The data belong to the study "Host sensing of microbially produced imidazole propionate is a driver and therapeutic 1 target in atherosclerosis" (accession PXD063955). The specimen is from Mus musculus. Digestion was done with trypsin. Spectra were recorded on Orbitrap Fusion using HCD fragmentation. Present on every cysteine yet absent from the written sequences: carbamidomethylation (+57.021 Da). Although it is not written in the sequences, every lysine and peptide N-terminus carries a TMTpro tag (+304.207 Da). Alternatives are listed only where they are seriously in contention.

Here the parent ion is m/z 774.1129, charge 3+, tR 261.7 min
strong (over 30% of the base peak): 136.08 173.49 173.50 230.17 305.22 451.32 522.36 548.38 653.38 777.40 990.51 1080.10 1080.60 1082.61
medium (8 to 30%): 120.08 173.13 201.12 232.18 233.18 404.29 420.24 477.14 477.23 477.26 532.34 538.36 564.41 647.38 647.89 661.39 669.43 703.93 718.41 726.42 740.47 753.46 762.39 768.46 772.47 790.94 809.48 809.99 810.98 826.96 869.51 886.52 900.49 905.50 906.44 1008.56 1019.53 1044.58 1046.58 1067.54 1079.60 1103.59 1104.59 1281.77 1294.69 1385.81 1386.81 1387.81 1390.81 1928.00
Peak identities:
451.32 → y_1+
522.36 → y_2+
669.43 → y_3+
740.47 → y_4+
869.51 → y_5+
772.47 → y_8++
886.52 → y_10++
420.24 → b_1+
777.40 → b_4+
906.44 → b_5+
1019.53 → b_6+
726.42 → b_7++
790.94 → b_8++
120.08 → F immonium
305.22 → whole tag
Peptide matches:
- DELDELKEAFAK: confident
Intensity explained: 29% | Cleavages seen: 10 of 11 | Species: Mus musculus | Residues the ladder does not order: L3-D4